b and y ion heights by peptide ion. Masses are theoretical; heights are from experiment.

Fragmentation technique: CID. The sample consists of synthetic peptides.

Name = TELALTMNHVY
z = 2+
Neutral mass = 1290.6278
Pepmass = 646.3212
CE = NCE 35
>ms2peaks
mz:182.081 int:1 [y1], mz:231.098 int:37 [b2], mz:281.150 int:9 [y2], mz:344.182 int:33 [b3], mz:415.219 int:30 [b4], mz:418.208 int:6 [y3],
mz:439.215 int:1 [y7^2+], mz:506.250 int:45 [b9^2+], mz:528.303 int:45 [b5], mz:531.276 int:21 [y9^2+], mz:532.251 int:39 [y4], mz:555.784 int:85 [b10^2+],
mz:595.797 int:2 [y10^2+], mz:629.350 int:71 [b6], mz:663.292 int:41 [y5], mz:760.391 int:12 [b7], mz:764.340 int:100 [y6], mz:874.434 int:3 [b8],
mz:877.424 int:60 [y7], mz:948.461 int:52 [y8], mz:1011.493 int:23 [b9], mz:1061.545 int:55 [y9], mz:1110.561 int:30 [b10], mz:1190.587 int:1 [y10]

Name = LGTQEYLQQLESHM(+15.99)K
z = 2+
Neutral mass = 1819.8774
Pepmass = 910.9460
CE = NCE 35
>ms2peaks
mz:272.160 int:2 [b3], mz:294.148 int:19 [y2], mz:400.219 int:7 [b4], mz:431.207 int:16 [y3], mz:508.745 int:1 [y8^2+], mz:518.239 int:73 [y4],
mz:529.262 int:18 [b5], mz:565.287 int:16 [y9^2+], mz:647.282 int:88 [y5], mz:692.325 int:28 [b6], mz:711.340 int:6 [y11^2+], mz:760.366 int:77 [y6],
mz:764.376 int:13 [b13^2+], mz:775.369 int:36 [y12^2+], mz:805.409 int:39 [b7], mz:825.893 int:67 [y13^2+], mz:837.893 int:14 [b14^2+], mz:854.404 int:47 [y14^2+],
mz:888.424 int:79 [y7], mz:933.468 int:23 [b8], mz:1016.483 int:97 [y8], mz:1061.526 int:37 [b9], mz:1129.567 int:86 [y9], mz:1174.610 int:44 [b10],
mz:1292.630 int:100 [y10], mz:1303.653 int:43 [b11], mz:1390.685 int:8 [b12], mz:1421.673 int:26 [y11], mz:1527.744 int:24 [b13], mz:1549.732 int:3 [y12],
mz:1674.779 int:4 [b14]

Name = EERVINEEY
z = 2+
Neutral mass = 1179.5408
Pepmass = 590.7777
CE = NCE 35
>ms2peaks
mz:182.081 int:36 [y1], mz:259.092 int:10 [b2], mz:311.124 int:19 [y2], mz:371.198 int:2 [b6^2+], mz:415.194 int:11 [b3], mz:435.719 int:6 [b7^2+],
mz:440.166 int:13 [y3], mz:461.735 int:1 [y7^2+], mz:500.241 int:100 [b8^2+], mz:514.262 int:11 [b4], mz:526.256 int:1 [y8^2+], mz:554.209 int:55 [y4],
mz:627.346 int:68 [b5], mz:667.293 int:9 [y5], mz:741.389 int:26 [b6], mz:766.362 int:11 [y6], mz:870.432 int:50 [b7], mz:922.463 int:9 [y7],
mz:999.474 int:91 [b8], mz:1051.505 int:1 [y8]

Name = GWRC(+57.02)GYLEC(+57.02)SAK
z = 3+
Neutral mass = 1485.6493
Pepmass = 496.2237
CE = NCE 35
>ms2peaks
mz:147.113 int:1 [y1], mz:200.608 int:1 [b3^2+], mz:218.150 int:3 [y2], mz:233.110 int:1 [y4^2+], mz:244.108 int:10 [b2], mz:280.624 int:1 [b4^2+],
mz:297.631 int:3 [y5^2+], mz:305.182 int:4 [y3], mz:309.134 int:4 [b5^2+], mz:354.173 int:26 [y6^2+], mz:390.666 int:36 [b6^2+], mz:400.209 int:6 [b3],
mz:435.705 int:7 [y7^2+], mz:447.208 int:54 [b7^2+], mz:464.216 int:3 [y8^2+], mz:465.213 int:30 [y4], mz:511.729 int:12 [b8^2+], mz:544.231 int:5 [y9^2+],
mz:560.240 int:4 [b4], mz:591.745 int:3 [b9^2+], mz:594.255 int:100 [y5], mz:617.261 int:6 [b5], mz:622.282 int:43 [y10^2+], mz:635.261 int:4 [b10^2+],
mz:670.779 int:4 [b11^2+], mz:707.339 int:76 [y6], mz:715.321 int:1 [y11^2+], mz:780.325 int:21 [b6], mz:870.403 int:2 [y7], mz:893.409 int:5 [b7],
mz:927.424 int:1 [y8], mz:1022.451 int:1 [b8], mz:1087.455 int:1 [y9]

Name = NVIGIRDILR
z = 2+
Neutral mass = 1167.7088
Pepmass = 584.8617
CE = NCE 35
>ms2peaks
mz:175.119 int:12 [y1], mz:214.119 int:9 [b2], mz:288.203 int:5 [y2], mz:327.203 int:4 [b3], mz:327.208 int:4 [b6^2+], mz:336.711 int:1 [y5^2+],
mz:384.224 int:6 [b4], mz:393.253 int:1 [y6^2+], mz:401.287 int:86 [y3], mz:421.764 int:4 [y7^2+], mz:441.264 int:1 [b8^2+], mz:478.306 int:11 [y8^2+],
mz:497.308 int:1 [b5], mz:497.806 int:1 [b9^2+], mz:516.314 int:11 [y4], mz:527.840 int:4 [y9^2+], mz:653.409 int:7 [b6], mz:672.415 int:2 [y5],
mz:768.436 int:100 [b7], mz:785.499 int:1 [y6], mz:842.521 int:4 [y7], mz:881.520 int:7 [b8], mz:955.605 int:3 [y8], mz:994.604 int:32 [b9]

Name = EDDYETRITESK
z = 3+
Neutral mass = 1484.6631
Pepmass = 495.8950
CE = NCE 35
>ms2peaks
mz:147.113 int:1 [y1], mz:182.097 int:1 [y3^2+], mz:232.621 int:2 [y4^2+], mz:234.145 int:5 [y2], mz:245.077 int:1 [b2], mz:289.163 int:2 [y5^2+],
mz:360.104 int:1 [b3], mz:363.187 int:4 [y3], mz:367.214 int:10 [y6^2+], mz:417.738 int:43 [y7^2+], mz:455.183 int:1 [b7^2+], mz:464.235 int:18 [y4],
mz:482.259 int:100 [y8^2+], mz:511.725 int:1 [b8^2+], mz:523.167 int:1 [b4], mz:562.249 int:1 [b9^2+], mz:563.791 int:13 [y9^2+], mz:577.319 int:15 [y5],
mz:621.304 int:17 [y10^2+], mz:626.770 int:3 [b10^2+], mz:652.210 int:1 [b5], mz:670.286 int:1 [b11^2+], mz:678.818 int:2 [y11^2+], mz:733.420 int:1 [y6],
mz:753.257 int:1 [b6], mz:834.468 int:1 [y7], mz:909.358 int:1 [b7]

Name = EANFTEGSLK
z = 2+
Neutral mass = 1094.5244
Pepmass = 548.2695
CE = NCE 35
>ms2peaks
mz:201.087 int:2 [b2], mz:260.197 int:4 [y2], mz:267.150 int:1 [y5^2+], mz:315.130 int:1 [b3], mz:317.674 int:1 [y6^2+], mz:347.229 int:5 [y3],
mz:391.208 int:1 [y7^2+], mz:404.250 int:31 [y4], mz:448.230 int:25 [y8^2+], mz:462.198 int:4 [b4], mz:483.748 int:1 [y9^2+], mz:533.293 int:31 [y5],
mz:563.246 int:1 [b5], mz:634.341 int:100 [y6], mz:692.289 int:1 [b6], mz:749.310 int:1 [b7], mz:781.409 int:16 [y7], mz:836.342 int:1 [b8],
mz:895.452 int:15 [y8], mz:949.426 int:1 [b9], mz:966.489 int:1 [y9]

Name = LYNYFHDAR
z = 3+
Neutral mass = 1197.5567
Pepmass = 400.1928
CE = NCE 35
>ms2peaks
mz:175.119 int:1 [y1], mz:181.095 int:1 [y3^2+], mz:246.156 int:7 [y2], mz:277.155 int:10 [b2], mz:323.159 int:2 [y5^2+], mz:361.183 int:1 [y3],
mz:391.198 int:2 [b3], mz:404.690 int:1 [y6^2+], mz:419.698 int:1 [b6^2+], mz:461.712 int:100 [y7^2+], mz:477.211 int:3 [b7^2+], mz:498.242 int:2 [y4],
mz:543.244 int:58 [y8^2+], mz:554.261 int:1 [b4], mz:645.310 int:3 [y5], mz:701.329 int:1 [b5], mz:808.374 int:1 [y6], mz:838.388 int:1 [b6]

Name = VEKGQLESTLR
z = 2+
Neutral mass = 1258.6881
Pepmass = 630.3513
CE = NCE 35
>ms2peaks
mz:229.118 int:2 [b2], mz:288.203 int:2 [y2], mz:303.166 int:1 [y5^2+], mz:328.192 int:1 [b6^2+], mz:357.213 int:4 [b3], mz:389.251 int:2 [y3],
mz:414.235 int:4 [b4], mz:436.230 int:1 [b8^2+], mz:452.248 int:1 [y8^2+], mz:476.283 int:13 [y4], mz:486.753 int:1 [b9^2+], mz:516.296 int:100 [y9^2+],
mz:542.293 int:6 [b5], mz:543.295 int:2 [b10^2+], mz:580.817 int:14 [y10^2+], mz:605.325 int:15 [y5], mz:655.377 int:6 [b6], mz:718.409 int:18 [y6],
mz:784.420 int:5 [b7], mz:846.468 int:9 [y7], mz:871.452 int:1 [b8], mz:903.489 int:62 [y8], mz:972.500 int:1 [b9], mz:1031.584 int:10 [y9],
mz:1085.584 int:3 [b10], mz:1160.627 int:1 [y10]

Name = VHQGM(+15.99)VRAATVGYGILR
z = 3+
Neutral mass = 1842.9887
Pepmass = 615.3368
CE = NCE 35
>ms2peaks
mz:175.119 int:1 [y1], mz:183.100 int:1 [b3^2+], mz:201.147 int:1 [y3^2+], mz:237.135 int:18 [b2], mz:285.129 int:1 [b5^2+], mz:288.203 int:1 [y2],
mz:311.190 int:1 [y5^2+], mz:334.663 int:1 [b6^2+], mz:339.700 int:1 [y6^2+], mz:365.193 int:6 [b3], mz:389.235 int:1 [y7^2+], mz:401.287 int:1 [y3],
mz:412.713 int:1 [b7^2+], mz:422.215 int:1 [b4], mz:439.758 int:1 [y8^2+], mz:448.232 int:1 [b8^2+], mz:458.309 int:1 [y4], mz:475.277 int:1 [y9^2+],
mz:483.751 int:5 [b9^2+], mz:534.274 int:3 [b10^2+], mz:569.250 int:1 [b5], mz:583.809 int:6 [b11^2+], mz:588.846 int:9 [y11^2+], mz:621.372 int:1 [y5],
mz:638.380 int:2 [y12^2+], mz:668.318 int:1 [b6], mz:678.393 int:7 [y6], mz:693.851 int:2 [b13^2+], mz:711.898 int:1 [y13^2+], mz:740.409 int:32 [y14^2+],
mz:777.462 int:2 [y7], mz:778.904 int:3 [b15^2+], mz:804.438 int:100 [y15^2+], mz:824.420 int:1 [b7], mz:835.446 int:2 [b16^2+], mz:878.509 int:3 [y8],
mz:895.457 int:1 [b8], mz:949.547 int:1 [y9], mz:966.494 int:1 [b9], mz:1020.584 int:1 [y10], mz:1067.542 int:1 [b10], mz:1443.716 int:1 [b14]

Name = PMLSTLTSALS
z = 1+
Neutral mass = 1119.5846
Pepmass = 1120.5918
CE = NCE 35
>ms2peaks
mz:342.185 int:3 [b3], mz:377.203 int:1 [y4], mz:429.217 int:4 [b4], mz:478.251 int:1 [y5], mz:530.264 int:2 [b5], mz:591.335 int:1 [y6],
mz:643.348 int:11 [b6], mz:692.383 int:1 [y7], mz:744.396 int:10 [b7], mz:779.415 int:2 [y8], mz:831.428 int:11 [b8], mz:892.499 int:2 [y9],
mz:902.465 int:45 [b9], mz:1015.549 int:100 [b10], mz:1023.539 int:1 [y10]

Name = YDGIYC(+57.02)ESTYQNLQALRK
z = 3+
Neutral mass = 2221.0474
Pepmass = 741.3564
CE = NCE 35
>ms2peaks
mz:244.171 int:1 [y4^2+], mz:279.098 int:4 [b2], mz:303.214 int:1 [y2], mz:308.200 int:1 [y5^2+], mz:336.119 int:4 [b3], mz:416.298 int:1 [y3],
mz:449.203 int:4 [b4], mz:485.793 int:1 [y8^2+], mz:487.335 int:1 [y4], mz:567.325 int:2 [y9^2+], mz:612.266 int:2 [b5], mz:615.394 int:1 [y5],
mz:617.849 int:1 [y10^2+], mz:661.365 int:6 [y11^2+], mz:725.886 int:11 [y12^2+], mz:728.478 int:1 [y6], mz:772.297 int:1 [b6], mz:805.901 int:25 [y13^2+],
mz:842.521 int:1 [y7], mz:887.433 int:100 [y14^2+], mz:901.340 int:1 [b7], mz:943.975 int:4 [y15^2+], mz:970.579 int:1 [y8], mz:972.486 int:36 [y16^2+],
mz:988.372 int:1 [b8], mz:1029.999 int:10 [y17^2+], mz:1038.478 int:1 [b17^2+], mz:1089.419 int:1 [b9], mz:1133.643 int:1 [y9], mz:1234.690 int:1 [y10],
mz:1252.483 int:1 [b10], mz:1321.722 int:1 [y11], mz:1494.584 int:1 [b12], mz:1607.668 int:1 [b13]